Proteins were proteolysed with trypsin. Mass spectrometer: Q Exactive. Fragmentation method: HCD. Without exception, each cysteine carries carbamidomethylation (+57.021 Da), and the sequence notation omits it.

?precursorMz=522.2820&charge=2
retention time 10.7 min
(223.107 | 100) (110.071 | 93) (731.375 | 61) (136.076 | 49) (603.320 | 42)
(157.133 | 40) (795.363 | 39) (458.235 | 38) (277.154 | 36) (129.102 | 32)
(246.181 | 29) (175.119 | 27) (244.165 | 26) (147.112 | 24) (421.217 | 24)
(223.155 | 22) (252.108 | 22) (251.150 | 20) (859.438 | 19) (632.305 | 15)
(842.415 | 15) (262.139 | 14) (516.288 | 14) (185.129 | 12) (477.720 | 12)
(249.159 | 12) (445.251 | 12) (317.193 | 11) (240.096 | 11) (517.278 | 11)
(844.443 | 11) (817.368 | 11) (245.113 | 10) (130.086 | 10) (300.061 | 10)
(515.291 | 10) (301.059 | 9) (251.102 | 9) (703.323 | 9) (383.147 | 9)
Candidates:
  ALQQSAQAAR, 0.99
Modifications: none
Chemical formula: C42H74N16O15
Matched intensity: 28%
Cleavages seen: 7 of 9
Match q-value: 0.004
Neutral mass: 1042.549 Da
Order not fixed by the main ion series: A1-L2
Assignments:
(223.107 | 100) [n/a] (110.071 | 93) [n/a] (731.375 | 61) [y7] (136.076 | 49) [n/a] (603.320 | 42) [y6]
(157.133 | 40) [a2] (795.363 | 39) [n/a] (458.235 | 38) [n/a] (277.154 | 36) [n/a] (129.102 | 32) [n/a]
(246.181 | 29) [n/a] (175.119 | 27) [y1] (244.165 | 26) [n/a] (147.112 | 24) [n/a] (421.217 | 24) [y8-H2O(2+)]
(223.155 | 22) [n/a] (252.108 | 22) [n/a] (251.150 | 20) [n/a] (859.438 | 19) [y8] (632.305 | 15) [n/a]
(842.415 | 15) [y8-NH3] (262.139 | 14) [n/a] (516.288 | 14) [y5] (185.129 | 12) [b2] (477.720 | 12) [n/a]
(249.159 | 12) [n/a] (445.251 | 12) [y4] (317.193 | 11) [y3] (240.096 | 11) [n/a] (517.278 | 11) [n/a]
(844.443 | 11) [n/a] (817.368 | 11) [n/a] (245.113 | 10) [n/a] (130.086 | 10) [n/a] (300.061 | 10) [n/a]
(515.291 | 10) [n/a] (301.059 | 9) [n/a] (251.102 | 9) [n/a] (703.323 | 9) [n/a] (383.147 | 9) [n/a]